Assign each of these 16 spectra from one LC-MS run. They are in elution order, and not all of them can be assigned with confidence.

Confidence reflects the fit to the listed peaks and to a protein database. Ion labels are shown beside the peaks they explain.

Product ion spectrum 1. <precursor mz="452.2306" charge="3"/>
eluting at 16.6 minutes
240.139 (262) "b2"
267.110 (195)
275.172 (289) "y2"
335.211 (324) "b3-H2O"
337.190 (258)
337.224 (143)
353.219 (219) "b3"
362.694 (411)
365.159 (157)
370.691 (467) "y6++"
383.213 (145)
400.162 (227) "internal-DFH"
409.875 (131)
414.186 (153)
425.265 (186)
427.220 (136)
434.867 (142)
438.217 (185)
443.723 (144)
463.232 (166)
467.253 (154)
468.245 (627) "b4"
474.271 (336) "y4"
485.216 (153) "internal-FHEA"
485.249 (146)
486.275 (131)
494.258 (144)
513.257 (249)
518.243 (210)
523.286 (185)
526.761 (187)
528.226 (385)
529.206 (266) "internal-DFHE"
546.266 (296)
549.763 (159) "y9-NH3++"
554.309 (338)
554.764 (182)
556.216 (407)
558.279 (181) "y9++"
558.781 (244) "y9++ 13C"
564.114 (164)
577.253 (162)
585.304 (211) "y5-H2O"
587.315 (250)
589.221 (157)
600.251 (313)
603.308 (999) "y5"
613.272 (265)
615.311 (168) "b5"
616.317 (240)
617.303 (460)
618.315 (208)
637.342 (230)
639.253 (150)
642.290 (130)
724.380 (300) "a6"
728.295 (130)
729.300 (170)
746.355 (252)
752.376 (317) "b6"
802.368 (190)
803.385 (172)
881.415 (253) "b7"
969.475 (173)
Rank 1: (pyro)-EKLDFHEAQQK
Assignment confidence: about even

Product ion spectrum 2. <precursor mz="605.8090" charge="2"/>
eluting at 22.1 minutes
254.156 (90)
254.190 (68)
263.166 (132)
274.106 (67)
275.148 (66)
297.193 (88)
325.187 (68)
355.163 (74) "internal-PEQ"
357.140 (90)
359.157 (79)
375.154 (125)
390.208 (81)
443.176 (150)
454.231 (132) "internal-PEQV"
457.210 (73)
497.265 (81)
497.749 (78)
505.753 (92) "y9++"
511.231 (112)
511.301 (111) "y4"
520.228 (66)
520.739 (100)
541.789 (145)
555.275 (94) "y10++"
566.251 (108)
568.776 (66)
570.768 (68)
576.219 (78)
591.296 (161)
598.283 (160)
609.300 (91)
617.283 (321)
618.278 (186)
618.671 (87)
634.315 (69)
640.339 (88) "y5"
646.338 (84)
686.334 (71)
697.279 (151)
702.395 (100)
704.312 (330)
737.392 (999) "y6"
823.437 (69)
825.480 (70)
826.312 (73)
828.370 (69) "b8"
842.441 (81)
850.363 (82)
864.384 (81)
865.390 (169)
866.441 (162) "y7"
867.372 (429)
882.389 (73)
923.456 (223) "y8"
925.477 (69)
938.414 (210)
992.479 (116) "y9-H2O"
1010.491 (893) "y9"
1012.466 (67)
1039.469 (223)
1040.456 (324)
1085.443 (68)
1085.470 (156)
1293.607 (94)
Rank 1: TVSGEPEQVHK
Assignment confidence: almost certain
Error: +3.7 ppm
Stretches of unproven order: V9-K11

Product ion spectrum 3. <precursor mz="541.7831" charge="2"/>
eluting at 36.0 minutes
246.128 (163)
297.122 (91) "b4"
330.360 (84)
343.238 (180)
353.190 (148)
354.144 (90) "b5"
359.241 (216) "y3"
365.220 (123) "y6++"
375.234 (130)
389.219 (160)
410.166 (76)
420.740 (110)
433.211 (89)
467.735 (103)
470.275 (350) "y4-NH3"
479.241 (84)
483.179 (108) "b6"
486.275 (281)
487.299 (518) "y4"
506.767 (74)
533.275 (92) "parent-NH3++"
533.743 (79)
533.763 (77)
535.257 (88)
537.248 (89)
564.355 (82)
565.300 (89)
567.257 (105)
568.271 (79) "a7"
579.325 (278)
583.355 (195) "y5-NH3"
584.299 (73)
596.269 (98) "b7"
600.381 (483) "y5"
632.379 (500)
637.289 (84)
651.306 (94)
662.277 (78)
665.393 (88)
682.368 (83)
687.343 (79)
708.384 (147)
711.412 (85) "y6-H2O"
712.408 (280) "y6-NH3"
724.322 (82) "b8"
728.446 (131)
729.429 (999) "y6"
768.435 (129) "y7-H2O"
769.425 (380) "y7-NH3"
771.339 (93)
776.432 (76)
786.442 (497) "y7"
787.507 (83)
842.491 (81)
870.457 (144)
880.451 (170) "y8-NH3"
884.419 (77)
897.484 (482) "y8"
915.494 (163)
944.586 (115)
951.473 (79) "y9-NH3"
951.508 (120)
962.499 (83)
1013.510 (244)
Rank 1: GGAE(-h2o)GELQALR
Assignment confidence: highly likely
Error: +0.0 ppm
Stretches of unproven order: G1-A3, A9-R11

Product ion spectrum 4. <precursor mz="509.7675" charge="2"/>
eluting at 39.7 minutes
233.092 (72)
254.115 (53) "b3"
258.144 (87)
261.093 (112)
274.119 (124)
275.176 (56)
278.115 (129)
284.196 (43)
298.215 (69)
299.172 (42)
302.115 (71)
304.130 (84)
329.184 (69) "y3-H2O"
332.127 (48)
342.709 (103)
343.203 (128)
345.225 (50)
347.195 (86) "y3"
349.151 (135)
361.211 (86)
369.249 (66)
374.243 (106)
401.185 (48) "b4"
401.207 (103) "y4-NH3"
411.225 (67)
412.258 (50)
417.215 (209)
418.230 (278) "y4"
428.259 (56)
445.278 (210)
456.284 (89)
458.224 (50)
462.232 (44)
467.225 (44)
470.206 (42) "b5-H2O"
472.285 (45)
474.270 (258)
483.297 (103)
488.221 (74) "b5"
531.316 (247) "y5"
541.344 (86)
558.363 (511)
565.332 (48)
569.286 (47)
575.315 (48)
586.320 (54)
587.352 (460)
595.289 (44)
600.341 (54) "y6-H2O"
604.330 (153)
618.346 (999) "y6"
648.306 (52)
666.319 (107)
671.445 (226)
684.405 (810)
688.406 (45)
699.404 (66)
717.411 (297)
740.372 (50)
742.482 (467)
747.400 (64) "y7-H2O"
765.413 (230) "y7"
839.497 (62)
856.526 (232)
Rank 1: (pyro)-EAAFSLAEAK
Assignment confidence: more likely than not

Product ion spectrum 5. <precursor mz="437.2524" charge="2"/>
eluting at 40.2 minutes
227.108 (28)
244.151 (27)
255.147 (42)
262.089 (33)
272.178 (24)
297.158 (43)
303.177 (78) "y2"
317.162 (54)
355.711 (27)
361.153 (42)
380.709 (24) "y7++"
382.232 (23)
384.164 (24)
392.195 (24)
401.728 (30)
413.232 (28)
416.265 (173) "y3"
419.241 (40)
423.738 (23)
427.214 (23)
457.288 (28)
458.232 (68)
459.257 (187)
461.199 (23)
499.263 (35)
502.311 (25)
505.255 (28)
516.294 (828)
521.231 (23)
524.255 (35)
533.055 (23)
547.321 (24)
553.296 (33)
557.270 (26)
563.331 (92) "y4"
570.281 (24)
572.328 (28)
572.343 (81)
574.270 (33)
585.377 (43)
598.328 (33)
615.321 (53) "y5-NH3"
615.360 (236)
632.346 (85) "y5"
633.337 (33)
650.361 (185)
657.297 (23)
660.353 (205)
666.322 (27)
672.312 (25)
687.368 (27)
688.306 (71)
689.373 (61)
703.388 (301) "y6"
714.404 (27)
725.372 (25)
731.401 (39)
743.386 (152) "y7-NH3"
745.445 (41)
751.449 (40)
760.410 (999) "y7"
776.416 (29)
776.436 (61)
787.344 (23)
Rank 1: IGAS(-h2o)FLQR
Assignment confidence: about even

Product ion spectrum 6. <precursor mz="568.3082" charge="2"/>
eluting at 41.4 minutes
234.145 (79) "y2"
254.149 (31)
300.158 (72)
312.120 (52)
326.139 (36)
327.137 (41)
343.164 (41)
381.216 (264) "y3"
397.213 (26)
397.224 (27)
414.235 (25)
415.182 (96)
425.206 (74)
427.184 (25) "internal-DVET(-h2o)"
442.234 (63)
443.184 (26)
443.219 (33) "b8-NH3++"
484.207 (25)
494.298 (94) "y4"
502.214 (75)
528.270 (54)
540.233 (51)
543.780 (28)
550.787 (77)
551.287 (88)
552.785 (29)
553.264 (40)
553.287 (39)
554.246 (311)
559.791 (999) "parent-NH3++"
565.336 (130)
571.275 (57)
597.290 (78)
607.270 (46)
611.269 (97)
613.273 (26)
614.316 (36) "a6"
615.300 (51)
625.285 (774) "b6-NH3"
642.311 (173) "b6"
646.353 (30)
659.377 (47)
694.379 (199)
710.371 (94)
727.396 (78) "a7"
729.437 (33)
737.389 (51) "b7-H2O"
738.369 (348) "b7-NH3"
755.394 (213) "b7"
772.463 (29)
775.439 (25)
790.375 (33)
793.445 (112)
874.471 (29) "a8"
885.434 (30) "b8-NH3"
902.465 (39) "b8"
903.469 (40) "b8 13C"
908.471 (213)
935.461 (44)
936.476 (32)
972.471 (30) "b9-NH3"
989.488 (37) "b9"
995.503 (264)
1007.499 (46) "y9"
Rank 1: KSDVET(-h2o)IFSK
Assignment confidence: less likely
Close rivals: KS(-h2o)DVETIFSK (less likely); KSD(-h2o)VETIFSK (less likely); KSDVE(-h2o)TIFSK (less likely)

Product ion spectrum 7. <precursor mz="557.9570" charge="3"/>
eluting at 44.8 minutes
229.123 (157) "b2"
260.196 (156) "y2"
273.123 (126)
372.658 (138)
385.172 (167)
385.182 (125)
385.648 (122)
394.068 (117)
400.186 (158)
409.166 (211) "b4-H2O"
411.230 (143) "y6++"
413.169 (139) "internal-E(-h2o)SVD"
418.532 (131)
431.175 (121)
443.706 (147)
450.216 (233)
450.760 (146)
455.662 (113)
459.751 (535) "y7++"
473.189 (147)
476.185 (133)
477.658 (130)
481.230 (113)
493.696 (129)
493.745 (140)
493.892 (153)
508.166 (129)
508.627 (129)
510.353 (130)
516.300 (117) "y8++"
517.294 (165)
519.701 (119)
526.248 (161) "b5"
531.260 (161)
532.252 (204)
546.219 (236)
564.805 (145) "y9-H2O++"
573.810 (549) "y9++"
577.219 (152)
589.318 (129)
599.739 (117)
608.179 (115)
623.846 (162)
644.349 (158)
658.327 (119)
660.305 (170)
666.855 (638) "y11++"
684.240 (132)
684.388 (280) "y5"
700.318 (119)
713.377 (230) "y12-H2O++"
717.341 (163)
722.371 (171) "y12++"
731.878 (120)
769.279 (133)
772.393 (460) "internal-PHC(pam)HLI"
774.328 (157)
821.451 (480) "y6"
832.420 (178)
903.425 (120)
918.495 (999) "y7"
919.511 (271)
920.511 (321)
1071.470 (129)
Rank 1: EVE(-h2o)SVDLPHC(pam)HLIK
Assignment confidence: more likely than not

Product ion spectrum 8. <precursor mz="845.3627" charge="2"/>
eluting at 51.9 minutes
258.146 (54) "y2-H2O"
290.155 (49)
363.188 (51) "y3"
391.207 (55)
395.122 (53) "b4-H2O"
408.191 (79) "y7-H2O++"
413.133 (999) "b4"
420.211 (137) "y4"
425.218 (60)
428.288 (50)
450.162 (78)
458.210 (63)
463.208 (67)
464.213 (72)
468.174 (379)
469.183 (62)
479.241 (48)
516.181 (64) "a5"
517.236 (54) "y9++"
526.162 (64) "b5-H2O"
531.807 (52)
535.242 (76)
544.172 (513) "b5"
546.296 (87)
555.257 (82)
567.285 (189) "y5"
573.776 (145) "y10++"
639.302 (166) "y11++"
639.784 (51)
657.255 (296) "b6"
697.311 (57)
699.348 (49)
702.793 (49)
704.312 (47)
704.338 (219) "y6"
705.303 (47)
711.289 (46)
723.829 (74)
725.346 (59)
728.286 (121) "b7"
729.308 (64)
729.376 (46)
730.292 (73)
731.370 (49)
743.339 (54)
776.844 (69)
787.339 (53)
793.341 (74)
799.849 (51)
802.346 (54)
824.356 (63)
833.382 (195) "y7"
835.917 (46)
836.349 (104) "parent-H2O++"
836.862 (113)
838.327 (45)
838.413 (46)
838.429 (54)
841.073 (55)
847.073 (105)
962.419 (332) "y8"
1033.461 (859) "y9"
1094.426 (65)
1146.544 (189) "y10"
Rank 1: (pyro)-EGEDMIAEEHFGSEK
Assignment confidence: more likely than not

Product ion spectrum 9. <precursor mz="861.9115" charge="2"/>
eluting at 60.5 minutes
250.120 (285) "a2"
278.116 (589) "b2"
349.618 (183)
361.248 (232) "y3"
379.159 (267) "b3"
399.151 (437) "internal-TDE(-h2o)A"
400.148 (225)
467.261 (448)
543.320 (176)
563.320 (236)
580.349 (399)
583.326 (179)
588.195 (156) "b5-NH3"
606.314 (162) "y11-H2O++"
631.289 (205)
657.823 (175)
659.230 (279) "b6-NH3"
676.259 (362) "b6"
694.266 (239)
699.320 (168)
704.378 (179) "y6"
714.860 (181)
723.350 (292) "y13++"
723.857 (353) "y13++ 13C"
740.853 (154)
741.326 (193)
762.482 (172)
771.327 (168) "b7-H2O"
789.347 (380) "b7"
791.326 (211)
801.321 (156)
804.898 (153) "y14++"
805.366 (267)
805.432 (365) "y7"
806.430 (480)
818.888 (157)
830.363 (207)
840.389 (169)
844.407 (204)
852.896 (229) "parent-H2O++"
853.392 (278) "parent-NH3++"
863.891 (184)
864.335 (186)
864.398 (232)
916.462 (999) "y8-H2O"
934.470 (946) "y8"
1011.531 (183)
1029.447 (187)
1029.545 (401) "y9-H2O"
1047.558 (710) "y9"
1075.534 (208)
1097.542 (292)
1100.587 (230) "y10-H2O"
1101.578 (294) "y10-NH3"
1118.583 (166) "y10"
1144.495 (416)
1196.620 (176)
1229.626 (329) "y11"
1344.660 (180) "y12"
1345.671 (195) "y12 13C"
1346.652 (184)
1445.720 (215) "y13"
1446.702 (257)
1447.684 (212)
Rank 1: NYTDE(-h2o)AIETDDLTIK
Assignment confidence: more likely than not
Close rivals: NYTD(-h2o)EAIETDDLTIK (less likely)

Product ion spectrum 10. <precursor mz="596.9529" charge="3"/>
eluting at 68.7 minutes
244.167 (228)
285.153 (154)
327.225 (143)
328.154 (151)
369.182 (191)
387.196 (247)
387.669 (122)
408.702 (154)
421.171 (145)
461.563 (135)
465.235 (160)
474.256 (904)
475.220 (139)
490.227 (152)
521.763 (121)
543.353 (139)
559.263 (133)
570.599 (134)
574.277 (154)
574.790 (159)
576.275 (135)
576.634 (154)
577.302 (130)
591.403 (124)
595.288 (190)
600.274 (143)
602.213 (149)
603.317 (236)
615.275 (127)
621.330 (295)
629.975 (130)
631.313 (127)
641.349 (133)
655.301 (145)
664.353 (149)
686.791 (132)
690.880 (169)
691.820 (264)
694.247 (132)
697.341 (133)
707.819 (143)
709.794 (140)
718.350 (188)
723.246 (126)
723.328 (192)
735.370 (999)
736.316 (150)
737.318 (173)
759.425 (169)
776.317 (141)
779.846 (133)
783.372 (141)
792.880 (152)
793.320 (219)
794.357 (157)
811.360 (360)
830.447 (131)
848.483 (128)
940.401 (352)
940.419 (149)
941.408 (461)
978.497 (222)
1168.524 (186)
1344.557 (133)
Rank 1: not identified

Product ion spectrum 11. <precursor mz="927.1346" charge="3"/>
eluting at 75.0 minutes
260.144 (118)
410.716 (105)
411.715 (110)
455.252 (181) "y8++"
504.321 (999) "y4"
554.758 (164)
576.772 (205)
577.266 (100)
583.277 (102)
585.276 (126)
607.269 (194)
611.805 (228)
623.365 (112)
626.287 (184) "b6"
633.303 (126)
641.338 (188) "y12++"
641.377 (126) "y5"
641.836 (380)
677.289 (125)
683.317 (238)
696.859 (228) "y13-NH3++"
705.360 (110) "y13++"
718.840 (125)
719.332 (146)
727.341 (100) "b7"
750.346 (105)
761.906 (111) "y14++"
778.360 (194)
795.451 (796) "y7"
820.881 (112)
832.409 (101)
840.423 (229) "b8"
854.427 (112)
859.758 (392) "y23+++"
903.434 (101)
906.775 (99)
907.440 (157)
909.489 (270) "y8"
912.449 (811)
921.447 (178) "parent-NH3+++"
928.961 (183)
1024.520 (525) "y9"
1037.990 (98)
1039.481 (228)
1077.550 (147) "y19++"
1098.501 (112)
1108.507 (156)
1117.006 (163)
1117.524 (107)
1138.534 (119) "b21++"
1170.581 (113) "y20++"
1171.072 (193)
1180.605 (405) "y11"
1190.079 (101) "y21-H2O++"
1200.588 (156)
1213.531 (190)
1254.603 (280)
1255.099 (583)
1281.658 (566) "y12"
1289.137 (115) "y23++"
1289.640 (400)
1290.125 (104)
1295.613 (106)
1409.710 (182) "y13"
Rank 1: TTPT(-h2o)GWTLDQC(pam)IQTGVDNPGHPFIK
Assignment confidence: about even
Close rivals: T(-h2o)TPTGWTLDQC(pam)IQTGVDNPGHPFIK (less likely); TT(-h2o)PTGWTLDQC(pam)IQTGVDNPGHPFIK (less likely); TTPTGWTLD(-h2o)QC(pam)IQTGVDNPGHPFIK (less likely)

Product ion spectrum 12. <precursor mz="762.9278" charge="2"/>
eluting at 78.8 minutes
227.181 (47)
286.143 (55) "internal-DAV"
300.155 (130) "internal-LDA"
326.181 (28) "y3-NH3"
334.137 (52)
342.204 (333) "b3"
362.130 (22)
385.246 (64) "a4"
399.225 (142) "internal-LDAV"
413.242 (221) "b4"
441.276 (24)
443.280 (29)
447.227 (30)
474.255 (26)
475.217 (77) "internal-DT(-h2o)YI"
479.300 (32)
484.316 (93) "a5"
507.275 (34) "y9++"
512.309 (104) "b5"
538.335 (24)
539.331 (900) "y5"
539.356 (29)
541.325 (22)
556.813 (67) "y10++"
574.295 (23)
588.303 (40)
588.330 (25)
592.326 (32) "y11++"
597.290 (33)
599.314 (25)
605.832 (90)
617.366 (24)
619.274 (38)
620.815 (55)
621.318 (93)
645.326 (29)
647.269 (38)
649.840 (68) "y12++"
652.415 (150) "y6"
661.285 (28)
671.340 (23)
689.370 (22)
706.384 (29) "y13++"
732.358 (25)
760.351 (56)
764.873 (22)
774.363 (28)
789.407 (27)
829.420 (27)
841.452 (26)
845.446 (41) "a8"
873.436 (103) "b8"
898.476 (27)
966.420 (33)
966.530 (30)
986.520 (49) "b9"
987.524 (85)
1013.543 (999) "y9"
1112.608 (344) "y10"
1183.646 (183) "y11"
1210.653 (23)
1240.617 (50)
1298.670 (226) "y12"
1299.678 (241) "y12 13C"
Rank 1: LLDAVDT(-h2o)YIPVPAR
Assignment confidence: about even
Close rivals: LLDAVD(-h2o)TYIPVPAR (less likely)

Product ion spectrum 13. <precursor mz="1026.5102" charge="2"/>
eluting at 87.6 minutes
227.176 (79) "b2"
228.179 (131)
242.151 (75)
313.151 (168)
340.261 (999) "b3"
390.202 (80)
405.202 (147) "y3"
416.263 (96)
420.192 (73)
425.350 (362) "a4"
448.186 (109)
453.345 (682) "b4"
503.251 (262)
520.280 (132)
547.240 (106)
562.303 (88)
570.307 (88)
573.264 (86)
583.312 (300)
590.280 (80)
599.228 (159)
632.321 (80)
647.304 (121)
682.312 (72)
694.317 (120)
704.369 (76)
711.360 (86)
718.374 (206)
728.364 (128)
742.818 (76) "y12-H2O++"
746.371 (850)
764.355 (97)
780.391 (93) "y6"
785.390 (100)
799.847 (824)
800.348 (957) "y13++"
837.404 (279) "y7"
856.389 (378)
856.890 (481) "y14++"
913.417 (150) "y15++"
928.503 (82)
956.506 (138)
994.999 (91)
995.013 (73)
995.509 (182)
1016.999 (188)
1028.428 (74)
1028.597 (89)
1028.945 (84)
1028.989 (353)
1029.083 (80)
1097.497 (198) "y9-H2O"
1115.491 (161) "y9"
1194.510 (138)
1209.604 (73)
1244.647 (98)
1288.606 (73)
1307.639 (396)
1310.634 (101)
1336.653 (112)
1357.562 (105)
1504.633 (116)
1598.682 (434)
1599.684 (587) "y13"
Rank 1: LLILPQ(deam)EEDYGFDIEEK
Assignment confidence: more likely than not
Close rivals: LLILPQEEDYGFDIEEK with an M+1 precursor (less likely)

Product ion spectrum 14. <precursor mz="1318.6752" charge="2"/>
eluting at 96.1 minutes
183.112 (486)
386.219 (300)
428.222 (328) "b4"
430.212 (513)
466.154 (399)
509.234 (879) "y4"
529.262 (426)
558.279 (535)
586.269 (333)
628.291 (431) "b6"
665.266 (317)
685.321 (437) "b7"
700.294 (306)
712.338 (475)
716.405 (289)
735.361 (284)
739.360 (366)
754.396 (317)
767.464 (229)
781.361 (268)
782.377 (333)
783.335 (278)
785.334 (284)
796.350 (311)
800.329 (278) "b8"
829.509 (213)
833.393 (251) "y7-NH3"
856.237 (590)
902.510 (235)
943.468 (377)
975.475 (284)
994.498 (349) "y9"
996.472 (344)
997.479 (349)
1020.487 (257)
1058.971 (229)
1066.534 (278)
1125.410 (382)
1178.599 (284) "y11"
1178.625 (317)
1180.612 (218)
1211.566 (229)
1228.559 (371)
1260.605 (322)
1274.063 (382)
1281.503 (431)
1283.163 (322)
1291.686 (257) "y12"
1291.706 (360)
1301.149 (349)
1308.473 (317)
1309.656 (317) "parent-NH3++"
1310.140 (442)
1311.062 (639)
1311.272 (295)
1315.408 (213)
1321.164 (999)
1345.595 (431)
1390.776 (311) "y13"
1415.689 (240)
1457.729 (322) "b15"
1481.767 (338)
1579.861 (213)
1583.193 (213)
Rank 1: AQDIEAGDGTTSVVIIAGSLLDSC(pam)TK with an M+1 precursor
Assignment confidence: more likely than not

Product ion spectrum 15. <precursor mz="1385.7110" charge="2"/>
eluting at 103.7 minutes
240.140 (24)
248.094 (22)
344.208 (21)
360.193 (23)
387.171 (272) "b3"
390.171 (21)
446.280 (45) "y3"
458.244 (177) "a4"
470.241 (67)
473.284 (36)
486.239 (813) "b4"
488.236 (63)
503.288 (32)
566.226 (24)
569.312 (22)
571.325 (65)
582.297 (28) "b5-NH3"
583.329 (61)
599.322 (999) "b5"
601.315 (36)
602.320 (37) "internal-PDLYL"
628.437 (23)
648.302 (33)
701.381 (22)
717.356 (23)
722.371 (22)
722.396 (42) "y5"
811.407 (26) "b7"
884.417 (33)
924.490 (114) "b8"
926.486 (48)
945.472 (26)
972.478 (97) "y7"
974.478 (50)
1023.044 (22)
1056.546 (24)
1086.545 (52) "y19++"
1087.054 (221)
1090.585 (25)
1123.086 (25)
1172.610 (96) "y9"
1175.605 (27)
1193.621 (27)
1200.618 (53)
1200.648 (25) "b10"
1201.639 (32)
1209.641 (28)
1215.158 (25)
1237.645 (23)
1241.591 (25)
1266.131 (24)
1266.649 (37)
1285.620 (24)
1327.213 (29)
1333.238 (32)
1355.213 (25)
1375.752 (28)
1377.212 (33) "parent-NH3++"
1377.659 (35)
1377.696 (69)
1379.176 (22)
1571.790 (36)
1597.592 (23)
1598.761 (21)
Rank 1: (fo)-NIMVIPDLYLNAGGVTVSYFEWLK
Assignment confidence: about even

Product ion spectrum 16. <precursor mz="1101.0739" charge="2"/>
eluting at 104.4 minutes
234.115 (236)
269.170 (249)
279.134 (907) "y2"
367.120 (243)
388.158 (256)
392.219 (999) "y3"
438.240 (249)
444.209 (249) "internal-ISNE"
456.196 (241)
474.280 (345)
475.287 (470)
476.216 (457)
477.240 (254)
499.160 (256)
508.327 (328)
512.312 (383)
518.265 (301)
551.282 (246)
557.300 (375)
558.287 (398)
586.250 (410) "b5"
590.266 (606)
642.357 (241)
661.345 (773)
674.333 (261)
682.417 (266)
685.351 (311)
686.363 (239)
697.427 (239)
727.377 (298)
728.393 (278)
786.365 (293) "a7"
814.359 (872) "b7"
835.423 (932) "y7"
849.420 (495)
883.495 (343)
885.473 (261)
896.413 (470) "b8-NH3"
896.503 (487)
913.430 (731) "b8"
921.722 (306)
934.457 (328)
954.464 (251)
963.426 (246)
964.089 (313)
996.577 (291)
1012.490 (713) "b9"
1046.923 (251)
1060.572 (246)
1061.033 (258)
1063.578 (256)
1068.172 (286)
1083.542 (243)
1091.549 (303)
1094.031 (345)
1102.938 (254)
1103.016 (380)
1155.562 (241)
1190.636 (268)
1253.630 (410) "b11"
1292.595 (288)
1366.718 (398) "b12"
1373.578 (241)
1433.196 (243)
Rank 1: NENIDVEVVQLISNEILPY
Assignment confidence: highly likely
Error: +3.1 ppm
Stretches of unproven order: N1-D5, V6-E7, Q10-L11, S13-I16, P18-Y19

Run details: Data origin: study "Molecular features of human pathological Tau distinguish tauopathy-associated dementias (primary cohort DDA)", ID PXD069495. The sample under study is from Homo sapiens. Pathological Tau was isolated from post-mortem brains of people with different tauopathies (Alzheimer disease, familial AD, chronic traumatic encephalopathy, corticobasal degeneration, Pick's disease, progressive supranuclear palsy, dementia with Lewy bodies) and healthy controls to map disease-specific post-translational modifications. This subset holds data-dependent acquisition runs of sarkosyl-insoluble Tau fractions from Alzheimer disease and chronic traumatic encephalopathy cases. The sample: material: cerebral cortex; clinical group: chronic traumatic encephalopathy; extract: sarkosyl-insoluble fraction. The proteins underwent trypsin digestion. MS/MS acquired on timsTOF Pro.